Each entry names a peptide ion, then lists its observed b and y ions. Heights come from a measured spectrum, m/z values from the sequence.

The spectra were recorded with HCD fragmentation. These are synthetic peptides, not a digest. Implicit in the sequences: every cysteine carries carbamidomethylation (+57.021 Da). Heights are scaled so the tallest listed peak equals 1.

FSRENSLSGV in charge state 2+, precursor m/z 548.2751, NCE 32
118.086 -- 0.540 (y1)
175.108 -- 0.880 (y2)
235.108 -- 0.030 (b2)
262.140 -- 0.460 (y3)
361.167 -- 0.090 (b6 2+)
375.224 -- 0.030 (y4)
391.209 -- 0.060 (b3)
417.709 -- 0.010 (b7 2+)
461.225 -- 0.100 (b8 2+)
489.736 -- 0.070 (b9 2+)
520.251 -- 0.040 (b4)
634.294 -- 0.190 (b5)
721.326 -- 0.860 (b6)
834.410 -- 1.000 (b7)
861.442 -- 0.070 (y8)
921.442 -- 0.730 (b8)
948.474 -- 0.080 (y9)
978.464 -- 0.460 (b9)

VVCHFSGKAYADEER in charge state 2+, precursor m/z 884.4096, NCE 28
175.119 -- 0.080 (y1)
199.144 -- 0.030 (b2)
304.162 -- 0.180 (y2)
359.175 -- 0.100 (b3)
433.204 -- 0.230 (y3)
496.234 -- 0.180 (b4)
548.231 -- 0.050 (y4)
619.268 -- 0.080 (y5)
636.796 -- 0.020 (y11 2+)
643.302 -- 0.240 (b5)
705.326 -- 0.440 (y12 2+)
730.334 -- 0.100 (b6)
782.332 -- 0.110 (y6)
785.341 -- 1.000 (y13 2+)
787.356 -- 0.020 (b7)
834.875 -- 0.180 (y14 2+)
853.369 -- 0.240 (y7)
915.451 -- 0.100 (b8)
981.464 -- 0.050 (y8)
986.488 -- 0.040 (b9)
1038.485 -- 0.200 (y9)
1125.517 -- 0.480 (y10)
1149.551 -- 0.050 (b10)
1220.588 -- 0.040 (b11)
1272.585 -- 0.330 (y11)
1335.615 -- 0.080 (b12)
1409.644 -- 0.120 (y12)
1464.658 -- 0.040 (b13)
1569.675 -- 0.030 (y13)
1593.700 -- 0.030 (b14)

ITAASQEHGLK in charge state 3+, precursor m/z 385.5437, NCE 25
147.113 -- 0.200 (y1)
215.139 -- 0.310 (b2)
260.197 -- 0.040 (y2)
317.218 -- 0.210 (y3)
356.193 -- 0.040 (y6 2+)
399.709 -- 0.520 (y7 2+)
435.227 -- 0.780 (y8 2+)
454.277 -- 0.190 (y4)
470.746 -- 1.000 (y9 2+)
521.270 -- 0.870 (y10 2+)
583.320 -- 0.170 (y5)
711.378 -- 0.140 (y6)
798.410 -- 0.630 (y7)
869.448 -- 0.540 (y8)
895.427 -- 0.040 (b9)
940.485 -- 0.040 (y9)

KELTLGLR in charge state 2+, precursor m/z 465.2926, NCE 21
175.119 -- 0.040 (y1)
258.145 -- 0.070 (b2)
288.203 -- 0.010 (y2)
345.224 -- 0.080 (y3)
371.229 -- 0.070 (b3)
458.309 -- 0.080 (y4)
472.277 -- 0.020 (b4)
559.356 -- 0.210 (y5)
585.361 -- 0.020 (b5)
672.440 -- 0.670 (y6)
755.466 -- 0.040 (b7)
801.483 -- 1.000 (y7)

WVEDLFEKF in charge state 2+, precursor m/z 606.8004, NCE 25
166.086 -- 0.090 (y1)
286.155 -- 0.340 (b2)
294.181 -- 0.150 (y2)
415.198 -- 0.060 (b3)
423.224 -- 0.070 (y3)
530.225 -- 0.030 (b4)
570.292 -- 0.130 (y4)
643.309 -- 0.040 (b5)
683.376 -- 0.070 (y5)
790.377 -- 0.040 (b6)
798.403 -- 0.140 (y6)
919.420 -- 0.060 (b7)
927.446 -- 1.000 (y7)
1026.514 -- 0.240 (y8)
1047.515 -- 0.030 (b8)